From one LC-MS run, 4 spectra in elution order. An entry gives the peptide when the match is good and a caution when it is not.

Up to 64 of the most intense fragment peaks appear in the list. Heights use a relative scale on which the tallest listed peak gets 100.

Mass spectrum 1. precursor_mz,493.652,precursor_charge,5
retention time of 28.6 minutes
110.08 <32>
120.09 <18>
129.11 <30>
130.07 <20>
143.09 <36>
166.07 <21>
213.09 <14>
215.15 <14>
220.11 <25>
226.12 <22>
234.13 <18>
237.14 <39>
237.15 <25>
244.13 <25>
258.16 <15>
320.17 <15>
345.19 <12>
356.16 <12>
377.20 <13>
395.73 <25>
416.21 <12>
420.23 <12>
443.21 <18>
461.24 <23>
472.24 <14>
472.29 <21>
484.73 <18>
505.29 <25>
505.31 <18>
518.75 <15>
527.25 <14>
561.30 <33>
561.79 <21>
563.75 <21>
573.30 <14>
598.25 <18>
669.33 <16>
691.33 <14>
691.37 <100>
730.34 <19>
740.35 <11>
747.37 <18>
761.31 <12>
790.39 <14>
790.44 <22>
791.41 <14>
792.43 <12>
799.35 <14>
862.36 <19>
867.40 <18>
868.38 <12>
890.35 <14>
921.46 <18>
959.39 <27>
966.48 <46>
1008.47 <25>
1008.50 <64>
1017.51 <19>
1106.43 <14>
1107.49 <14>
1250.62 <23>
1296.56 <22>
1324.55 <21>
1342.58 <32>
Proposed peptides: unassigned
Neutral mass: 2463.224 Da

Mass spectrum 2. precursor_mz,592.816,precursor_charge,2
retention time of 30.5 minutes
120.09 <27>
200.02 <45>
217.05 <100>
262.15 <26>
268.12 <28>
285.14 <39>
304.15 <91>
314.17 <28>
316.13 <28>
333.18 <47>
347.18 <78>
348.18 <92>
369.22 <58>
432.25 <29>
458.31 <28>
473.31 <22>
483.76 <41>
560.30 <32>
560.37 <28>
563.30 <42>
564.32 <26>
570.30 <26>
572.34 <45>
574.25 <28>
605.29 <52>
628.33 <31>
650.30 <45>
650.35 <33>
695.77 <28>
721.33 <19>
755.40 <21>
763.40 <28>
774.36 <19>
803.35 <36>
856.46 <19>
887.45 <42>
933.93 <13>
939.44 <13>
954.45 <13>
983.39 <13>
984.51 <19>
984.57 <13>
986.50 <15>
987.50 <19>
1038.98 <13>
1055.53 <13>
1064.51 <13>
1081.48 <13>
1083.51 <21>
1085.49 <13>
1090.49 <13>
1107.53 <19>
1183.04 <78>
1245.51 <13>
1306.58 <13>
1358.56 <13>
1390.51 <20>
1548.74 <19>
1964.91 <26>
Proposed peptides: no confident match
Neutral mass: 1183.617 Da

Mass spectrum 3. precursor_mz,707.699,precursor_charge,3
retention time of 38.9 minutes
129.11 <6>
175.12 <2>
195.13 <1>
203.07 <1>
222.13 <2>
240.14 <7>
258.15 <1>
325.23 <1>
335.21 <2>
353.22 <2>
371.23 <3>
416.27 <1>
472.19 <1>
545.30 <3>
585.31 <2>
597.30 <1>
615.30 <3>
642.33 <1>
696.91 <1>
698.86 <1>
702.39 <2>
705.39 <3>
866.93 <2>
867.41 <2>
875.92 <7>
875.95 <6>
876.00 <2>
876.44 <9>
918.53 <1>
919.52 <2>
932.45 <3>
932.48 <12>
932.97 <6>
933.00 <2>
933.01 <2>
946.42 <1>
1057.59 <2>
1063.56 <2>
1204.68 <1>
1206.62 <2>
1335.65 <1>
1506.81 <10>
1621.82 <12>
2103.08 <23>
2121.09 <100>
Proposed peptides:
1. EKIEDNGNFRLFLEQIR (confidence 90%)
Explained intensity: 67%
Neutral mass: 2120.075 Da
Fragment annotation: y4 545.30; y7 918.53; y12 1506.81; y13 1621.82; y14^2 875.95; y15^2 932.48; b2 258.15; b3 371.23; b5 615.30; y8-NH3 1057.59; y9-NH3 1204.68; y14-H2O^2 866.93; b2-H2O 240.14; b3-H2O 353.22; parent 2121.09; y14^2 iso1 876.44

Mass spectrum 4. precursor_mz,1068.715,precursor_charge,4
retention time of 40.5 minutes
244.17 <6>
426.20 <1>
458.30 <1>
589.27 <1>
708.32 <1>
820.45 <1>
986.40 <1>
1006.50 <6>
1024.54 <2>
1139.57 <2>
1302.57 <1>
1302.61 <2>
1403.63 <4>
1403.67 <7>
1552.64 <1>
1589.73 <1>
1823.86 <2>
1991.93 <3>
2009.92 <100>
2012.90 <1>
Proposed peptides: unknown
Neutral mass: 4270.831 Da

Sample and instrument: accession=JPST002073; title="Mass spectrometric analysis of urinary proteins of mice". Organism(s): Mus musculus. The study identifies urinary proteins that rise when proximal tubular endocytic uptake via megalin is lost. Urine from conditional megalin knockout mice was compared with control mice, and urine from cilastatin-treated C57BL/6J mice with vehicle-treated mice, with four mice per group and two injections per sample. Conditions of this sample: material: urine. The proteins were cleaved with trypsin. Acquisition was done on TripleTOF 5600.